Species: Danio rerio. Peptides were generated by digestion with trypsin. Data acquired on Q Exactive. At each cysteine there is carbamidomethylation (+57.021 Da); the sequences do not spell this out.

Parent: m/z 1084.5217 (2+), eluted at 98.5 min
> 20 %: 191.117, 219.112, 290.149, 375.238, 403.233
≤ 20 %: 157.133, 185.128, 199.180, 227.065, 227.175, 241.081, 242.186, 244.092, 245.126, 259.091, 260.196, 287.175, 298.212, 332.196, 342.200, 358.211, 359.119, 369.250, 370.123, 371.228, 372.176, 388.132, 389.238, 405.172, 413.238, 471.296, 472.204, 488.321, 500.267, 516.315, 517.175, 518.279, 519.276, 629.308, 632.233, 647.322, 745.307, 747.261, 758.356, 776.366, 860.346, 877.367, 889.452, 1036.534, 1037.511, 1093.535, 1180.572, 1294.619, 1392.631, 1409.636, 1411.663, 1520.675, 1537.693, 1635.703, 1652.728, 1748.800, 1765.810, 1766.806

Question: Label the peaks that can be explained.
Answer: 157.133 [internal-AI-CO] | 185.128 [internal-AI] | 191.117 [a2] | 199.180 [internal-II-CO] | 219.112 [b2] | 227.175 [internal-II] | 241.081 [internal-EE-H2O] | 242.186 [y2-H2O] | 244.092 [internal-DQ] | 259.091 [internal-EE] | 260.196 [y2] | 290.149 [b3] | 298.212 [internal-AII] | 332.196 [internal-FAI] | 342.200 [internal-IID] | 359.119 [internal-DQD] | 370.123 [internal-EEE-H2O] | 371.228 [y3-H2O] | 372.176 [internal-IEE] | 375.238 [a4] | 388.132 [internal-EEE] | 389.238 [y3] | 403.233 [b4] | 413.238 [internal-AIID] | 472.204 [internal-IDQD] | 488.321 [a5] | 500.267 [y4-H2O] | 516.315 [b5] | 517.175 [internal-EEEE] | 518.279 [y4] | 629.308 [y5-H2O] | 647.322 [y5] | 758.356 [y6-H2O] | 776.366 [y6] | 889.452 [y7] | 1093.535 [y9] | 1180.572 [y10] | 1294.619 [y11] | 1392.631 [y12-NH3] | 1409.636 [y12] | 1520.675 [y13-NH3] | 1537.693 [y13] | 1635.703 [y14-NH3] | 1652.728 [y14] | 1748.800 [y15-NH3] | 1765.810 [y15] | 1766.806 [y15 isotope]

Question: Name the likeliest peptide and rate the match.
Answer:
1) AFAIIDQDNSGFIEEEELK	99%

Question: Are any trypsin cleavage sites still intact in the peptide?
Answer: No site was missed.

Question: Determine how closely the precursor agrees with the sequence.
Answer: Computed m/z 1084.5233, giving -1.5 ppm error.

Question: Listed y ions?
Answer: y2, y3, y4, y5, y6, y7, y9, y10, y11, y12, y13, y14 and y15.